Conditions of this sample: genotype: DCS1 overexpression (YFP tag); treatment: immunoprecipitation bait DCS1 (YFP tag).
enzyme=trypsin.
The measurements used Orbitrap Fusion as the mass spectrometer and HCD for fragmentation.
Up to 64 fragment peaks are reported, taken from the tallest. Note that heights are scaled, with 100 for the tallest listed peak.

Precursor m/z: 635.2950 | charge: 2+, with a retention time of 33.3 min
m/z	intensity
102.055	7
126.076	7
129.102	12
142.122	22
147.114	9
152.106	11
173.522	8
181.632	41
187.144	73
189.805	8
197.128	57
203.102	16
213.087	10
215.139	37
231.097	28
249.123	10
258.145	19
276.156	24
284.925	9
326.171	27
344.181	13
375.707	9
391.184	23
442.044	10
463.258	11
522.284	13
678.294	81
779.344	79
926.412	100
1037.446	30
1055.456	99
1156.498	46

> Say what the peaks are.
y1 +K at 147.114 | y2 +E at 276.156 | y3 +D at 391.184 | y6 +GTE at 678.294 | y7 +T at 779.344 | y8 +F at 926.412 | y9 +E at 1055.456 | y10 +T at 1156.498 | b2 +IT at 215.139 | b3 +E at 344.181 | y1-H2O at 129.102 | y2-H2O at 258.145 | y9-H2O at 1037.446 | b2-H2O at 197.128 | b3-H2O at 326.171 | a2 at 187.144 | internal TE-CO at 203.102 | internal TE-H2O at 213.087 | internal TE at 231.097 | internal FT at 249.123 | imm E at 102.055

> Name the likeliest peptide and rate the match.
ITEFTGTEDEK - 0.99

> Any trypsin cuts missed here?
No, none.

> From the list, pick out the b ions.
b2 and b3.